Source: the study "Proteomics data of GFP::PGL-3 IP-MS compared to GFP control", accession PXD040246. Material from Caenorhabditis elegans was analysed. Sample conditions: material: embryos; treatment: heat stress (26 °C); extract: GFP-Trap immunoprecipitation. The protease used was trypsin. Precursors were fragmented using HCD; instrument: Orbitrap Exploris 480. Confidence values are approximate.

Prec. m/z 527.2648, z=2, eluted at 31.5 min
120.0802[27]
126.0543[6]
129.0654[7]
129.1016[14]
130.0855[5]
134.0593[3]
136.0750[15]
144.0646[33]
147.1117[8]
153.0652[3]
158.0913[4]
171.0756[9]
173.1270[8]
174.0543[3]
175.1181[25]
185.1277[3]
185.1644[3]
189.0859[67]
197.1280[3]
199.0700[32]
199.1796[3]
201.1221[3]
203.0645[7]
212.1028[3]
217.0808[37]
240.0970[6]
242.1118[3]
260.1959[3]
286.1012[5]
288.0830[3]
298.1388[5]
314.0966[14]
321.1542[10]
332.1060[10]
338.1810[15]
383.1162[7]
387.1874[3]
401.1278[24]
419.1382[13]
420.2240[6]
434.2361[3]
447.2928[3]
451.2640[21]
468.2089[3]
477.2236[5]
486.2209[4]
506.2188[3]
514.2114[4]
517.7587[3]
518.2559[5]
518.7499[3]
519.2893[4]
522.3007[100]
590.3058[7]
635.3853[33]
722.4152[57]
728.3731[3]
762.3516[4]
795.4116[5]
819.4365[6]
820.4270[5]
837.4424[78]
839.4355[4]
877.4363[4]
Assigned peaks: 175.12 y1 +R; 338.18 y2 +Y; 451.26 y3 +L; 522.30 y4 +A; 635.39 y5 +I; 722.42 y6 +S; 837.44 y7 +D; 217.08 b2 +DT; 332.11 b3 +D; 419.14 b4 +S; 158.09 y1-NH3; 321.15 y2-NH3; 434.24 y3-NH3; 819.44 y7-H2O; 199.07 b2-H2O; 314.10 b3-H2O; 401.13 b4-H2O; 514.21 b5-H2O; 189.09 a2; 518.26 parent-H2O++; 518.75 parent-NH3++; 173.13 int. SI-CO; 185.13 int. IA; 201.12 int. SI; 203.06 int. DS; 387.19 int. DSIA; 136.08 Y immonium
Hits:
#1 DTDSIALYR (prob. 0.99)
Modifications: none | Calculated mass: 1052.5138 Da | Error: +1.1 ppm | Share of listed intensity explained: 73% | Bonds covered: 7 of 8 | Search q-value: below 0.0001 | From protein: Importin N-terminal domain-containing protein (xpo-1, Q23089) | Species: Caenorhabditis elegans | Order not shown by the fragments: D1-T2